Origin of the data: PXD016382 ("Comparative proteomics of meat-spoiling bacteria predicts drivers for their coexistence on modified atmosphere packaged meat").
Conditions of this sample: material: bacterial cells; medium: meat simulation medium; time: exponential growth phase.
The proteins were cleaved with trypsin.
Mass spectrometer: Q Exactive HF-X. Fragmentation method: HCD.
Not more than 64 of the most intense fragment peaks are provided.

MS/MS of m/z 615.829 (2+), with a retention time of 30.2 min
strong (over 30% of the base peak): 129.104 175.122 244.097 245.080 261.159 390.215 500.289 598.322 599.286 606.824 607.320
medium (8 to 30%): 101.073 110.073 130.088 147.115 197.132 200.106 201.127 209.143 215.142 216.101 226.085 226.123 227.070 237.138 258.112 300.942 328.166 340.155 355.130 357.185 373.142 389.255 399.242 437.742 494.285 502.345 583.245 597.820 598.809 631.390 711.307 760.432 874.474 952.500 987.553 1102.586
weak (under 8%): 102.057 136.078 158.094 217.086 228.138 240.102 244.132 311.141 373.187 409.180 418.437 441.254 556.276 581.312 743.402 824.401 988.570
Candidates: {"QDLNEELKNK": 0.99}
PTMs: none
Theoretical neutral mass: 1229.6252 Da
Share of listed intensity explained: 52%
Backbone bonds with an ion: 9 of 9
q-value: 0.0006
Protein: Protein GrpE (grpE, A0AAW9JZN9)
Residues: 7-16
Observed mass: 1229.643 Da
Peak assignments:
- a1, 101.07
- Imm-E, 102.06
- y1-H2O, 129.10
- y1-NH3, 130.09
- y1, 147.12
- a2, 216.10
- b2-H2O, 226.09
- b2-NH3, 227.07
- b2, 244.10
- y2-NH3, 244.13
- y2, 261.16
- b3-NH3, 340.16
- internal-NEE-H2O, 355.13
- b3, 357.19
- internal-NEE, 373.14
- y3, 389.26
- y7++, 437.74
- y8++, 494.29
- y4, 502.35
- b5-NH3, 583.25
- p-H2O++, 606.82
- p-NH3++, 607.32
- y5, 631.39
- b6-H2O, 711.31
- y6-NH3, 743.40
- y6, 760.43
- b7-H2O, 824.40
- y7, 874.47
- b8-H2O, 952.50
- y8, 987.55
- y9, 1102.59